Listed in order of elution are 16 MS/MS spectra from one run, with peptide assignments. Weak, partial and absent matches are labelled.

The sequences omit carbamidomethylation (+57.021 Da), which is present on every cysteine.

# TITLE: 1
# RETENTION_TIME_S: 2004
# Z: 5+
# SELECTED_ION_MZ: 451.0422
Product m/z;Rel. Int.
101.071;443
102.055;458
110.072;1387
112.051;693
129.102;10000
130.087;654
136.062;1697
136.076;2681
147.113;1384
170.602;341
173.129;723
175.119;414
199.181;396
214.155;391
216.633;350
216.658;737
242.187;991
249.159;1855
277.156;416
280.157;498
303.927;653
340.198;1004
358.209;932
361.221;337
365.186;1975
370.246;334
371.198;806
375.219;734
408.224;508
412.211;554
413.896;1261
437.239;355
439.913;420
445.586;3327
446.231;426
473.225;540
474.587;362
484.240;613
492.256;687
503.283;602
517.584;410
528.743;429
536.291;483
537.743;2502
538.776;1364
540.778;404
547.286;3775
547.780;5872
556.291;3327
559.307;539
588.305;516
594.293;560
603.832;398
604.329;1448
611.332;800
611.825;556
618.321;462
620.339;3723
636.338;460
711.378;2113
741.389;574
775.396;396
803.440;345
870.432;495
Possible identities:
1. KAASLGSSQPSRPHVGEAATATK [uncertain, 60%]
2. other [uncertain, 40%]
Annotated peaks: y1-18 = 129.102, y14^2 = 711.378, imm. H = 110.072, y1 = 147.113, b4-18 = 340.198, b4 = 358.209, y1-17 = 130.087, y10-17^2 = 484.240, y18^3 = 594.293, imm. E = 102.055, imm. Q = 101.071, y15^2 = 775.396, y14^3 = 474.587, b4-18^2 = 170.602
Apparently also in the isolation window: LKQIEHTLNEK (3+), giving b2 = 242.187, b3 = 370.246, y4 = 503.283, y5 = 604.329, y6 = 741.389, y7 = 870.432

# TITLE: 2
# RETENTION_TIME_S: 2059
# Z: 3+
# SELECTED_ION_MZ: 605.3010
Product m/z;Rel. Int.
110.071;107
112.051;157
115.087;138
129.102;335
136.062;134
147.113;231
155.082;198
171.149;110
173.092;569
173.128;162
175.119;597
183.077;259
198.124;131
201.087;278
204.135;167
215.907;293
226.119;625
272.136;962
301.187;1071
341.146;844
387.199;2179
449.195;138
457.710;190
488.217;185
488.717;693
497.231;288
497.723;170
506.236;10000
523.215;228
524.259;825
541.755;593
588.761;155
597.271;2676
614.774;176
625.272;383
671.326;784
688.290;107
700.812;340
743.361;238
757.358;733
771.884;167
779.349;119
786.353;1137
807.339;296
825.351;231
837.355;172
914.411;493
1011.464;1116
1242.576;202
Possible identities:
1. RDPPRETCTDTALPGK [probable, 90%]
Mods: only the fixed ones; Formula: C74H124N24O27S; Calculated monoisotopic mass: 1812.8788 Da; Precursor mass error: +1.3 ppm; Species: Mus musculus
Annotated peaks: y3 = 301.187, b2 = 272.136, b13^2 = 757.358, b12^2 = 700.812, y1-18 = 129.102, y1 = 147.113, b10^2 = 614.774, y14^2 = 771.884, y2 = 204.135
Apparently also in the isolation window: EAPQDFHPDR (2+), giving y1 = 175.119, b2 = 201.087, y3 = 387.199, y4 = 524.259, y5 = 671.326, b6 = 688.290, y6 = 786.353, b7 = 825.351, y7 = 914.411, y8 = 1011.464

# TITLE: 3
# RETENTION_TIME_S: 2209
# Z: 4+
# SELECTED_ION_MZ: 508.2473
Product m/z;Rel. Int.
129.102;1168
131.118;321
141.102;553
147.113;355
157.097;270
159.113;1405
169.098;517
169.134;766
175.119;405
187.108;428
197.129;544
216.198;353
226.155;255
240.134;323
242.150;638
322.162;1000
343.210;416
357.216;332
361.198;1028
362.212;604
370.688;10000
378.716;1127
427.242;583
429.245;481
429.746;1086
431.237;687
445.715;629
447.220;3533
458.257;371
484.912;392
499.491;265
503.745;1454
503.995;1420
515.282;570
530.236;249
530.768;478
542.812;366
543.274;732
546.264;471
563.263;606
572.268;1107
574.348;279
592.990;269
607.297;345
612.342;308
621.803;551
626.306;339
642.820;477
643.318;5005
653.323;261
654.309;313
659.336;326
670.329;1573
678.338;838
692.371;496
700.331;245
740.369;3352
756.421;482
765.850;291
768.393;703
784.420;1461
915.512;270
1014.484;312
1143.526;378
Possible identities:
1. ENKKPEDEGIGSGGRDWR [probable, 90%]
Mods: none; Formula: C84H132N28O31; Calculated monoisotopic mass: 2028.9613 Da; Precursor mass error: -0.6 ppm; Species: Mus musculus
Annotated peaks: p-18^4 = 503.745, p-17^4 = 503.995, y2 = 361.198, y8^2 = 445.715, y10^2 = 530.768, y1 = 175.119, y14^2 = 765.850

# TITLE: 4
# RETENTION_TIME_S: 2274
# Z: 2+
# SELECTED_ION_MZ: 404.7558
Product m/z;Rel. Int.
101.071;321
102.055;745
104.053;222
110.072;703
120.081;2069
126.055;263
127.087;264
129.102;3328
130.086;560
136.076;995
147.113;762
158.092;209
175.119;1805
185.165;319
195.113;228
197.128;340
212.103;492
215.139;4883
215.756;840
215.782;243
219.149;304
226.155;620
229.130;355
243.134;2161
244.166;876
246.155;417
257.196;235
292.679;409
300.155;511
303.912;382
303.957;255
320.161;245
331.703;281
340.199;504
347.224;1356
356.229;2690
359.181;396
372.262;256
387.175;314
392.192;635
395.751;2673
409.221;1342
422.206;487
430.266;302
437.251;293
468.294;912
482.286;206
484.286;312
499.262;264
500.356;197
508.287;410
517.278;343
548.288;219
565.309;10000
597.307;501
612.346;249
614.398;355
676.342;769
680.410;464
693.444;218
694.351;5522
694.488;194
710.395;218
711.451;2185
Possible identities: unidentified
Some peaks fit a peptide that may have been co-isolated: IEGVYAR (2+), giving y1 = 175.119, b2 = 243.134, y2 = 246.155, b3 = 300.155, y3 = 409.221, y4 = 508.287, y5 = 565.309, y6 = 694.351

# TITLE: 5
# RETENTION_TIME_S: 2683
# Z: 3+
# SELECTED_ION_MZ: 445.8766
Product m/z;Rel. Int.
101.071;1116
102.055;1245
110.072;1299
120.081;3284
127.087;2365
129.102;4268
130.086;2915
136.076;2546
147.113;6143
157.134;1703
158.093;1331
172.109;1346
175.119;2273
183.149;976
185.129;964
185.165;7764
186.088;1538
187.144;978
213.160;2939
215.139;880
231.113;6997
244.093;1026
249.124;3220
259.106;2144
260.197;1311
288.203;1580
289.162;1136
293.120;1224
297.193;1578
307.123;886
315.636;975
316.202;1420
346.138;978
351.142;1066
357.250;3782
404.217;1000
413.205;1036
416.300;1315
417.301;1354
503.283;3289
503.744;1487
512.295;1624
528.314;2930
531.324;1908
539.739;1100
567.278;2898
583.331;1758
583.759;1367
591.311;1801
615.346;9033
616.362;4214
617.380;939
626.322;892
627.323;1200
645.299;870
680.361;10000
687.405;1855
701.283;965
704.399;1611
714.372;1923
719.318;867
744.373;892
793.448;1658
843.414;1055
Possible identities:
1. GSLTLYHCDNR [probable, 90%]
Mods: only the fixed ones; Formula: C55H86N18O19S; Calculated monoisotopic mass: 1334.6037 Da; Precursor mass error: +3.2 ppm; Species: Mus musculus
Annotated peaks: imm. Y = 136.076, y1 = 175.119, y1-17 = 158.093, imm. H = 110.072, y2 = 289.162, y8^2 = 539.739, y5^2 = 351.142, y5 = 701.283
Apparently also in the isolation window: QRM[Oxidation]ESALDQLK (3+), giving y1 = 147.113, y2 = 260.197, y4 = 503.283, y5 = 616.362, y6 = 687.405, b6 = 719.318

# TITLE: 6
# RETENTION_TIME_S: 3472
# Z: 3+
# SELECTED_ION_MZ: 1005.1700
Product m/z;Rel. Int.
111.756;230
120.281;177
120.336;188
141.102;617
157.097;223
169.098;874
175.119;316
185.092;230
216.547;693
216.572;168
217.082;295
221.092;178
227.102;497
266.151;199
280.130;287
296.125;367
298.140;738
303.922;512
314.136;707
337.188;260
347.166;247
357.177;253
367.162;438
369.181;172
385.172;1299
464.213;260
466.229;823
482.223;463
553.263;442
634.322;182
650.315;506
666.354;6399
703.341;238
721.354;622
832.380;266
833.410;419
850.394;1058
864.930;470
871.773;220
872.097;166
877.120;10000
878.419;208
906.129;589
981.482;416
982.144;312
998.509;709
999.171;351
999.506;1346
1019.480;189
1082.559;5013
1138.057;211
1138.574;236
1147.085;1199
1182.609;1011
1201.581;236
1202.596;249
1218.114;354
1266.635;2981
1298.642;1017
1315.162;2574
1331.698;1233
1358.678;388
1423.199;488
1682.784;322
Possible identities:
1. APESPPAAEPAPAVGPAGDPCPPRQPQPVR [probable, 90%]
Mods: only the fixed ones; Formula: C131H205N39O41S; Calculated monoisotopic mass: 3012.4876 Da; Precursor mass error: +0.2 ppm; Species: Mus musculus
Annotated peaks: y11^2 = 666.354, y21^2 = 1082.559, y25^2 = 1266.635, y26^2 = 1315.162, p-17^3 = 999.506, b4 = 385.172, y11 = 1331.698, y22^2 = 1147.085, b9 = 850.394, y23^2 = 1182.609, b2 = 169.098, int PPAAE = 466.229, b3 = 298.140, y19^2 = 998.509, int PES = 314.136, b8 = 721.354, a2 = 141.102, y27^3 = 906.129, b7 = 650.315, int PE = 227.102, y28^2 = 1423.199, y16^2 = 864.930, b5 = 482.223, b4-18 = 367.162, y27^2 = 1358.678, int PES-18 = 296.125, y24^2 = 1218.114, p-18^3 = 999.171, b19 = 1682.784, y1 = 175.119, int ES = 217.082, b3-18 = 280.130, b9-18 = 832.380, b5-18 = 464.213, int PPAA = 337.188, a4 = 357.177, b8-18 = 703.341, y22-17^2 = 1138.574, int SP = 185.092, int VG = 157.097, y22-18^2 = 1138.057, int PPA = 266.151

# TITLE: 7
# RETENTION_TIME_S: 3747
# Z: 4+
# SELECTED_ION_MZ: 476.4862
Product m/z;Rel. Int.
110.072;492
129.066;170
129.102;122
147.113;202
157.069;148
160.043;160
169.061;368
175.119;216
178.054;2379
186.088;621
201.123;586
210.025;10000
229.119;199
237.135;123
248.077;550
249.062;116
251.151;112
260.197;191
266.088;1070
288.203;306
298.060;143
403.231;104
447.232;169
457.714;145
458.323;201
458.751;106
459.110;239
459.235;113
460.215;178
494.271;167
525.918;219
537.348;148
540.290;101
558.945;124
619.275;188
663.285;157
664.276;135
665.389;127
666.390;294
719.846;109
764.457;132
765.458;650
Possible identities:
1. DLVHLSHTMLHGDGTNR [probable, 90%]
Mods: none; Formula: C79H127N27O26S; Calculated monoisotopic mass: 1901.9166 Da; Precursor mass error: -0.5 ppm; Species: Mus musculus
Annotated peaks: a2 = 201.123, imm. H = 110.072, y14^3 = 525.918, y1 = 175.119, b2 = 229.119, y6 = 619.275, y4 = 447.232, y15^3 = 558.945, y13^2 = 719.846

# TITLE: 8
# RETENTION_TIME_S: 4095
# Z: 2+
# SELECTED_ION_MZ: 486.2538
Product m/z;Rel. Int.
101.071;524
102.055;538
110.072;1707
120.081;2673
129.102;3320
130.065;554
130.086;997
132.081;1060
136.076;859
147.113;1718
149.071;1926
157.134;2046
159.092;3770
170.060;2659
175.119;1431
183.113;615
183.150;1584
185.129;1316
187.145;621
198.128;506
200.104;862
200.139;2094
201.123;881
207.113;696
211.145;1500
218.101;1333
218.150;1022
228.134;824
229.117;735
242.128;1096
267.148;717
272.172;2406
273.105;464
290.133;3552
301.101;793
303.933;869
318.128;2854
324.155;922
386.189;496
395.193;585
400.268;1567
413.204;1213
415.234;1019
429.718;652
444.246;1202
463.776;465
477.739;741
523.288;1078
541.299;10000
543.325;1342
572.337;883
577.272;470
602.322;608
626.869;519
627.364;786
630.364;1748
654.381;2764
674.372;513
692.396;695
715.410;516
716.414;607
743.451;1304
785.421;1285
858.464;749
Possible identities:
1. WMIPPEAK [secure, 99%]
Mods: none; Formula: C46H70N10O11S; Calculated monoisotopic mass: 970.4946 Da; Precursor mass error: -1.6 ppm; Species: Mus musculus
Annotated peaks: y5 = 541.299, imm. W = 159.092, a2 = 290.133, y1-18 = 129.102, b2 = 318.128, y6 = 654.381, y2-18 = 200.139, y1 = 147.113, y7 = 785.421, b3-18 = 413.204, y4 = 444.246, y5-18 = 523.288, y2 = 218.150, y1-17 = 130.086, int PPE = 324.155, y2-17 = 201.123, p-17^2 = 477.739, int PPEA = 395.193, imm. E = 102.055

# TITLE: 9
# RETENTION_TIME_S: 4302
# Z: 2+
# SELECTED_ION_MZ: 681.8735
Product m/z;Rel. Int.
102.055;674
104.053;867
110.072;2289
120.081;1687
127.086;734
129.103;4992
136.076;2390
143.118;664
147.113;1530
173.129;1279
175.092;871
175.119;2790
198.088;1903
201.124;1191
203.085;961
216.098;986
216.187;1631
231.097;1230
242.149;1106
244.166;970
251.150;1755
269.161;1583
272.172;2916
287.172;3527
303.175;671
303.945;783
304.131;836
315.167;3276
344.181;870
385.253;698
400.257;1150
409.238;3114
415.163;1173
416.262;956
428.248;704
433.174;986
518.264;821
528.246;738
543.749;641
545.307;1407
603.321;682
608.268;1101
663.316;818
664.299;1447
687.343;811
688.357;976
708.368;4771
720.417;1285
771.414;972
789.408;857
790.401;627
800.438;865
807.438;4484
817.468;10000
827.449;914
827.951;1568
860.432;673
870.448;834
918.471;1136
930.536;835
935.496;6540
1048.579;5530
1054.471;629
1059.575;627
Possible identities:
1. GTGVIQVYEIQR [secure, 99%]
Mods: none; Formula: C60H99N17O19; Calculated monoisotopic mass: 1361.7303 Da; Precursor mass error: +1.6 ppm
Annotated peaks: y7 = 935.496, y8 = 1048.579, y5 = 708.368, y6 = 807.438, a4 = 287.172, b4 = 315.167, y1 = 175.119, imm. Y = 136.076, b3-18 = 198.088, y4 = 545.307, a5 = 400.257, y7-17 = 918.471, b3 = 216.098, y3 = 416.262, b8-18 = 800.438, b5 = 428.248, imm. E = 102.055, y2 = 303.175

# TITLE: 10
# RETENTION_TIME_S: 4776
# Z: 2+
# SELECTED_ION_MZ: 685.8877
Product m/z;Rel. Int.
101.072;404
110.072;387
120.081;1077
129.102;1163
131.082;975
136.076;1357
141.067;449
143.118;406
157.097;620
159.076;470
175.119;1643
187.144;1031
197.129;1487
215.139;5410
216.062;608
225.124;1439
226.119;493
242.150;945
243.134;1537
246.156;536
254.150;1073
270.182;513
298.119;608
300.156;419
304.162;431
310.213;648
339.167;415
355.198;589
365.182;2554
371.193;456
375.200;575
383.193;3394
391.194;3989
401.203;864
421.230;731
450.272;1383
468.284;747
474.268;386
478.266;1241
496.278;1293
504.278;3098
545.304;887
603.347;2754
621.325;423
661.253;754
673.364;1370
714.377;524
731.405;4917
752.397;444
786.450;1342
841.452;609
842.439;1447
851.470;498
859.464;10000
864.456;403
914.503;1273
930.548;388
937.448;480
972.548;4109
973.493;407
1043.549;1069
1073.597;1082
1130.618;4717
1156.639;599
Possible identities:
1. LTLEQLQAVEAR [secure, 99%]
Mods: none; Formula: C59H103N17O20; Calculated monoisotopic mass: 1369.7565 Da; Precursor mass error: +3.1 ppm; Species: Mus musculus
Annotated peaks: b2 = 215.139, y1 = 175.119, b2-18 = 197.129, y6 = 673.364, y7 = 786.450, y8 = 914.503, y9 = 1043.549, a2 = 187.144, y5 = 545.304, b3-18 = 310.213, y10 = 1156.639, y3 = 375.200, y2 = 246.156, int LEQ = 371.193, imm. Q = 101.072, y4 = 474.268
Apparently also in the isolation window: ELGTIQQVISER (2+), giving b2 = 243.134, b3 = 300.156, y2 = 304.162, y3 = 391.194, b4 = 401.203, y4 = 504.278, y5 = 603.347, y6 = 731.405, y7 = 859.464, y8 = 972.548, y9 = 1073.597, y10 = 1130.618

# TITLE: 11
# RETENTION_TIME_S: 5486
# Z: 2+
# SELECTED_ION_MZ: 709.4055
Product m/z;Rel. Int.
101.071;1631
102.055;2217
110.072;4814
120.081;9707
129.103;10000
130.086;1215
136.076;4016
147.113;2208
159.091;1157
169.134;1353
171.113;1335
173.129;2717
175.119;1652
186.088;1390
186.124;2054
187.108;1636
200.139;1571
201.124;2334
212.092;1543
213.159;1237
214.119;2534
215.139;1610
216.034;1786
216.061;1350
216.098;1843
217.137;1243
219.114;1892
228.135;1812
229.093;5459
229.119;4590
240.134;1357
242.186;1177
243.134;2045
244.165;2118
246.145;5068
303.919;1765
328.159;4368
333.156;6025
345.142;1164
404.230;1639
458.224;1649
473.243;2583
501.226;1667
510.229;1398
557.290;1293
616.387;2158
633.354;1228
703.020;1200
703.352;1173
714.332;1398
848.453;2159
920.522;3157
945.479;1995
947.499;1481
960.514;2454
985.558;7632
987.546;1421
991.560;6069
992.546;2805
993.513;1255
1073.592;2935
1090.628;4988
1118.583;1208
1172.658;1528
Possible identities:
1. LKQFVSQELVNL [probable, 90%]
Mods: none; Formula: C65H108N16O19; Calculated monoisotopic mass: 1416.7977 Da; Precursor mass error: -0.9 ppm; Species: Mus musculus
Annotated peaks: imm. F = 120.081, y2 = 246.145, y2-17 = 229.119, b9 = 1073.592, b8 = 960.514, imm. E = 102.055, b5 = 616.387, y2-18 = 228.135, imm. Q = 101.071, b10 = 1172.658, b2 = 242.186
Apparently also in the isolation window: NNVVAGYDIALLR (2+), giving y1 = 175.119, b2 = 229.093, b3 = 328.159, y8 = 920.522, y9 = 991.560, y10 = 1090.628

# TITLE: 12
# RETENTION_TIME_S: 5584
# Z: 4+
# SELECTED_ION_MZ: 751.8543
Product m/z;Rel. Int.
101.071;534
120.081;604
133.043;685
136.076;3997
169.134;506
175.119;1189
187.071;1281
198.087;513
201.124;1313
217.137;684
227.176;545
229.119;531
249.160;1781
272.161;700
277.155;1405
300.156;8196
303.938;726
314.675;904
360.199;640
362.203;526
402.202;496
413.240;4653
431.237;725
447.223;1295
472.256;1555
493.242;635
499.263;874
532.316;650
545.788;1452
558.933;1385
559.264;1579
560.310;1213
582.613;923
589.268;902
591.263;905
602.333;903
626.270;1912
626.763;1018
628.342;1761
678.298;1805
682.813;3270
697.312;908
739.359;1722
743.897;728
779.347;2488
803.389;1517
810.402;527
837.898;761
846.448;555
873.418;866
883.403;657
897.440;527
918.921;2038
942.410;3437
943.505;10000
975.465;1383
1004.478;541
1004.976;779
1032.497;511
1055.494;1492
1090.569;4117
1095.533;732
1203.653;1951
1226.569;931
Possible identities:
1. HDDRLNEENGALLQCALLYTSCAGQR [secure, 99%]
Mods: only the fixed ones; Formula: C123H198N40O44S2; Calculated monoisotopic mass: 3003.3927 Da; Precursor mass error: -1.5 ppm; Species: Mus musculus
Annotated peaks: imm. Y = 136.076, y8 = 942.410, b12^2 = 682.813, y7 = 779.347, b16^2 = 918.921, b11^2 = 626.270, y6 = 678.298, b13^2 = 739.359, b14^2 = 803.389, y9 = 1055.494, b17^2 = 975.465, y1 = 175.119, y5 = 591.263, b15^3 = 589.268, int DRLN = 499.263, y4 = 431.237, imm. C(cam) = 133.043, b15^2 = 883.403, y3 = 360.199, b13^3 = 493.242, imm. Q = 101.071

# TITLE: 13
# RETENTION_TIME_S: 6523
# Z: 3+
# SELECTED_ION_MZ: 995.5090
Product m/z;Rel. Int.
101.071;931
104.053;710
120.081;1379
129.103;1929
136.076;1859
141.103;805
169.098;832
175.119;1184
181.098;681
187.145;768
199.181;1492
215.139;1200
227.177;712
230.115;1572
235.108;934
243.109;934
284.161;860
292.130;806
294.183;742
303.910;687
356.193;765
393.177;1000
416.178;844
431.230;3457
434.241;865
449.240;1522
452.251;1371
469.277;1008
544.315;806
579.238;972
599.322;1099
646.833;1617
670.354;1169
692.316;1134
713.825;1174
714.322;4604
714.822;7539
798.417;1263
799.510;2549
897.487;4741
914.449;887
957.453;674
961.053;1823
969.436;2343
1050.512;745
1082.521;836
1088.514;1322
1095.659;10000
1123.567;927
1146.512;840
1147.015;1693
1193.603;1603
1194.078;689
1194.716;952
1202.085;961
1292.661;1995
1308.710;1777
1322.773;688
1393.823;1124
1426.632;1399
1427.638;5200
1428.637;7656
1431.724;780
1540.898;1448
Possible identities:
1. ILQNIQVFDFTFSPEEM[Oxidation]KQLDALNK [probable, 90%]
Mods: oxidation on M17; Formula: C135H210N32O42S; Calculated monoisotopic mass: 2983.5001 Da; Precursor mass error: +1.7 ppm; Species: Mus musculus
Annotated peaks: y1-18 = 129.103, a2 = 199.181, imm. F = 120.081, b4-17 = 452.251, y18^2 = 1088.514, b4 = 469.277, y20^2 = 1202.085, imm. Q = 101.071, y12 = 1431.724, b2 = 227.177, imm. M = 104.053, y16^2 = 957.453
Apparently also in the isolation window: DGKDYIFEVMDCSMPLIGEHQVEDR (3+), giving y1 = 175.119, b4 = 416.178, y8 = 969.436, y9 = 1082.521, y11 = 1292.661

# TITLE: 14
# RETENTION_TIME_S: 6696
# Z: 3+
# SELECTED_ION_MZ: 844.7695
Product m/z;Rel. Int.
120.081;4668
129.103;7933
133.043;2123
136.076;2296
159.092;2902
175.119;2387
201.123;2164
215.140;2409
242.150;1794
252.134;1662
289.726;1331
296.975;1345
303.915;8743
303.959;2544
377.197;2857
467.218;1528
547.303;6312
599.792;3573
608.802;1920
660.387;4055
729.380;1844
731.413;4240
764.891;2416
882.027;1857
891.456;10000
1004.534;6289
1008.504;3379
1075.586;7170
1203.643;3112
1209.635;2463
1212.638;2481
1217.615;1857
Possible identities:
1. CSILKEPTAESLQALCALGLAMR [probable, 90%]
Mods: only the fixed ones; Formula: C107H186N30O34S3; Calculated monoisotopic mass: 2531.2910 Da; Precursor mass error: -1.7 ppm; Species: Mus musculus
Annotated peaks: y8 = 891.456, y10 = 1075.586, y5 = 547.303, y9 = 1004.534, y7 = 731.413, y6 = 660.387, b11-18^2 = 599.792, y11 = 1203.643, y3 = 377.197, b14^2 = 764.891, y1 = 175.119, int SI = 201.123, a1 = 133.043, b11^2 = 608.802, b13^2 = 729.380, int LQ = 242.150

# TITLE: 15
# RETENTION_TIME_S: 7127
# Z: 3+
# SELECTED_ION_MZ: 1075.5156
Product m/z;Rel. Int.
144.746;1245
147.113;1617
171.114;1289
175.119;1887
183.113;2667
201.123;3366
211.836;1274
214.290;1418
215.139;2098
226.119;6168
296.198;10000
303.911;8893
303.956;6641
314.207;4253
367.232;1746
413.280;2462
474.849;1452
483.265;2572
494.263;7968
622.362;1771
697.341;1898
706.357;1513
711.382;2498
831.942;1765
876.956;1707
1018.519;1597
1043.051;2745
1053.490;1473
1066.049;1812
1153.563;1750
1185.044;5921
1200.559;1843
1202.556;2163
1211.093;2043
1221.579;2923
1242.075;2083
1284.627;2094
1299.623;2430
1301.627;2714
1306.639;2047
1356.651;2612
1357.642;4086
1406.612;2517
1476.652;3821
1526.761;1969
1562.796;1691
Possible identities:
1. VTLVAEENPFSMGM[Oxidation]LLSEECFILDHGAAK [uncertain, 50%]
2. VTLVAEENPFSM[Oxidation]GMLLSEECFILDHGAAK [uncertain, 40%]
Same sequence; the site is what is uncertain.
Species: Mus musculus
Annotated peaks, assuming the first: b3-18 = 296.198, y21^2 = 1185.044, b3 = 314.207, b13-18 = 1357.642, y13 = 1476.652, b2 = 201.123, b12-17 = 1301.627, b2-18 = 183.113, y5 = 483.265, y25^2 = 1406.612, y7 = 711.382, b4 = 413.280, y22^2 = 1242.075, y1 = 147.113

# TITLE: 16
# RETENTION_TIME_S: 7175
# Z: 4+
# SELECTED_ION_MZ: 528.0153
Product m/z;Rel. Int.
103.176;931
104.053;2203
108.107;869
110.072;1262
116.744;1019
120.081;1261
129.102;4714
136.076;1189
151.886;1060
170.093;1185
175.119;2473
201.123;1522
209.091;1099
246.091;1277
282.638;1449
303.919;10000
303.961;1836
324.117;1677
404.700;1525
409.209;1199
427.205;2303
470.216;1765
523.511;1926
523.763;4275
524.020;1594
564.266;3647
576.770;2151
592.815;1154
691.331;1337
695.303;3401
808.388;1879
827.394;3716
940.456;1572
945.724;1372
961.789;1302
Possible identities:
1. QPDLFKDIVNMLMHHDR [probable, 90%]
Mods: none; Formula: C92H145N27O26S2; Calculated monoisotopic mass: 2108.0295 Da; Precursor mass error: +1.2 ppm
Annotated peaks: p-17^4 = 523.763, b7-17 = 827.394, y4 = 564.266, y5 = 695.303, y1 = 175.119, y3 = 427.205, imm. M = 104.053, y9^2 = 576.770, p-18^4 = 523.511, y6 = 808.388, y7^2 = 470.216, b3-17 = 324.117, y6^2 = 404.700, y4^2 = 282.638, int NM = 246.091, imm. H = 110.072, imm. F = 120.081, b2-17 = 209.091

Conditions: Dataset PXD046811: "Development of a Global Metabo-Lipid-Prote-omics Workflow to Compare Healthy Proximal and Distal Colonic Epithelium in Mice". Species: Mus musculus. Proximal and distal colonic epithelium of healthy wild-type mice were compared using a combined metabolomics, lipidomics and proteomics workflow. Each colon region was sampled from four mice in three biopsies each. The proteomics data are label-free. Experimental condition: genotype: wild type; health: healthy. The peptides result from digestion with trypsin. Acquired on Q Exactive HF-X with HCD.